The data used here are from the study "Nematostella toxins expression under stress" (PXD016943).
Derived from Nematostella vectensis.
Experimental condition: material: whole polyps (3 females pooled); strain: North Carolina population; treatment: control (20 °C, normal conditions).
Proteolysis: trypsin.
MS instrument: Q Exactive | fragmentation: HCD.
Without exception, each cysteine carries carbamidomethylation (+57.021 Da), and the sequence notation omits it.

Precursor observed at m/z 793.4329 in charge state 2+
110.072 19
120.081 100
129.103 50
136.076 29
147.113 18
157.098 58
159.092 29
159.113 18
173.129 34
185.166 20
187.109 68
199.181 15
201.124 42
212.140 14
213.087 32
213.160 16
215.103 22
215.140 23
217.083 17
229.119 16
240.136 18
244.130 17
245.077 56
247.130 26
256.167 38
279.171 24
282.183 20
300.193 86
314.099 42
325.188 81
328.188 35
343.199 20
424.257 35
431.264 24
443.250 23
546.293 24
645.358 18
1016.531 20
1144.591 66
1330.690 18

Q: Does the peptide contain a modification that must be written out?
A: Yes, the peptide bears carbamylation on the N-terminus.

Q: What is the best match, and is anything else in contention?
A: [Carbamyl]-LVSVGAEEIVDGNLK 90%

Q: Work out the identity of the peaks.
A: 129.103 [a(1)] | 147.113 [y(1)] | 157.098 [b(1)] | 244.130 [int SVG] | 256.167 [b(2)] | 325.188 [b(3)-H2O] | 328.188 [int IVD] | 343.199 [b(3)] | 424.257 [b(4)-H2O] | 431.264 [y(4)] | 546.293 [y(5)] | 645.358 [y(6)] | 1016.531 [y(9)] | 1144.591 [y(11)] | 1330.690 [y(13)]

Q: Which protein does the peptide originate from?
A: Alpha actinin (NEMVEDRAFT_v1g206855, A7S4X0), residues 103 to 117.

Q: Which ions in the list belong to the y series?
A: y1, y4, y5, y6, y9, y11 and y13.